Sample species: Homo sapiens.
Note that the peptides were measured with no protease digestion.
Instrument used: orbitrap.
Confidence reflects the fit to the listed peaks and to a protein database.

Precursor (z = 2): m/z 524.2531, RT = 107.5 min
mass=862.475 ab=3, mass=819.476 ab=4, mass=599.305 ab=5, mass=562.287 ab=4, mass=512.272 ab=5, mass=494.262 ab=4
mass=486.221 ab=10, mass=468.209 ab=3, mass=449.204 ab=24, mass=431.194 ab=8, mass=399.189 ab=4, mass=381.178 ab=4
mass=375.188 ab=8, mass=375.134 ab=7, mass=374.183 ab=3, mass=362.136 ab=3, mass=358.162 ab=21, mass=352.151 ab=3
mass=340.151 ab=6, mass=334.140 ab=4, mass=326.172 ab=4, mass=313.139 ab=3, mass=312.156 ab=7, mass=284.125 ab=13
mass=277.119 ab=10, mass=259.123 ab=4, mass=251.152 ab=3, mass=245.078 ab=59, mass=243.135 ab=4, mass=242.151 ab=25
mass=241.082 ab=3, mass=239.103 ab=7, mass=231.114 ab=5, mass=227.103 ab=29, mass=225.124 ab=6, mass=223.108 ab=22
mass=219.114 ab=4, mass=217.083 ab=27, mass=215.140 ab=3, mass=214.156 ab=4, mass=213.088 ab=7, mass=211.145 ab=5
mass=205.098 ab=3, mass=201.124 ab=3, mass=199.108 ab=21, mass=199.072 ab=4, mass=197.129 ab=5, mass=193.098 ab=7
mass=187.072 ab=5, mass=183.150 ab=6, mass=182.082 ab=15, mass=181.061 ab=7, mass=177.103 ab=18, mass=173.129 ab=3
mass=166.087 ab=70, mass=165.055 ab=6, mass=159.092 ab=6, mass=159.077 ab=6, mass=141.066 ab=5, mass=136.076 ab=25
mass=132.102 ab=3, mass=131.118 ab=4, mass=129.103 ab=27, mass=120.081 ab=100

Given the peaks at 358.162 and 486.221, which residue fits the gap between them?
Gap 128.059: glutamine (Q), residue mass 128.059.

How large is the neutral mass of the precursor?
By the relation M = (m/z − 1.00728) × 2, M is 1046.492 Da.

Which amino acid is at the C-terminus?
F, that is, phenylalanine.

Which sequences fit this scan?
* DELQLPEGF (confidence 99%)

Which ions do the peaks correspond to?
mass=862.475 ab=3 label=unassigned, mass=819.476 ab=4 label=unassigned, mass=599.305 ab=5 label=b5, mass=562.287 ab=4 label=y5, mass=512.272 ab=5 label=unassigned, mass=494.262 ab=4 label=unassigned
mass=486.221 ab=10 label=b4, mass=468.209 ab=3 label=b4-18, mass=449.204 ab=24 label=y4, mass=431.194 ab=8 label=y4-18, mass=399.189 ab=4 label=unassigned, mass=381.178 ab=4 label=unassigned
mass=375.188 ab=8 label=unassigned, mass=375.134 ab=7 label=unassigned, mass=374.183 ab=3 label=unassigned, mass=362.136 ab=3 label=unassigned, mass=358.162 ab=21 label=b3, mass=352.151 ab=3 label=y3
mass=340.151 ab=6 label=b3-18, mass=334.140 ab=4 label=y3-18, mass=326.172 ab=4 label=unassigned, mass=313.139 ab=3 label=unassigned, mass=312.156 ab=7 label=unassigned, mass=284.125 ab=13 label=internal PEG
mass=277.119 ab=10 label=unassigned, mass=259.123 ab=4 label=unassigned, mass=251.152 ab=3 label=unassigned, mass=245.078 ab=59 label=b2, mass=243.135 ab=4 label=internal EL, mass=242.151 ab=25 label=internal LQ
mass=241.082 ab=3 label=unassigned, mass=239.103 ab=7 label=unassigned, mass=231.114 ab=5 label=unassigned, mass=227.103 ab=29 label=internal PE, mass=225.124 ab=6 label=internal EL-18, mass=223.108 ab=22 label=y2
mass=219.114 ab=4 label=unassigned, mass=217.083 ab=27 label=a2, mass=215.140 ab=3 label=internal EL-28, mass=214.156 ab=4 label=internal LQ-28, mass=213.088 ab=7 label=unassigned, mass=211.145 ab=5 label=internal LP
mass=205.098 ab=3 label=y2-18, mass=201.124 ab=3 label=unassigned, mass=199.108 ab=21 label=internal PE-28, mass=199.072 ab=4 label=unassigned, mass=197.129 ab=5 label=unassigned, mass=193.098 ab=7 label=unassigned
mass=187.072 ab=5 label=internal EG, mass=183.150 ab=6 label=internal LP-28, mass=182.082 ab=15 label=unassigned, mass=181.061 ab=7 label=unassigned, mass=177.103 ab=18 label=unassigned, mass=173.129 ab=3 label=unassigned
mass=166.087 ab=70 label=y1, mass=165.055 ab=6 label=unassigned, mass=159.092 ab=6 label=unassigned, mass=159.077 ab=6 label=internal EG-28, mass=141.066 ab=5 label=unassigned, mass=136.076 ab=25 label=unassigned
mass=132.102 ab=3 label=unassigned, mass=131.118 ab=4 label=unassigned, mass=129.103 ab=27 label=unassigned, mass=120.081 ab=100 label=immonium F

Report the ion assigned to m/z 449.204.
Peak m/z 449.204 -> y4: the last 4 residues (PEGF), charge 1+.

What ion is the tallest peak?
m/z 120.081: immonium F, the immonium ion of phenylalanine.

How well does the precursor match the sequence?
The theoretical value, m/z 524.2533, yields a relative error of -0.4 ppm.

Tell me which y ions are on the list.
y1, y2, y3, y4 and y5.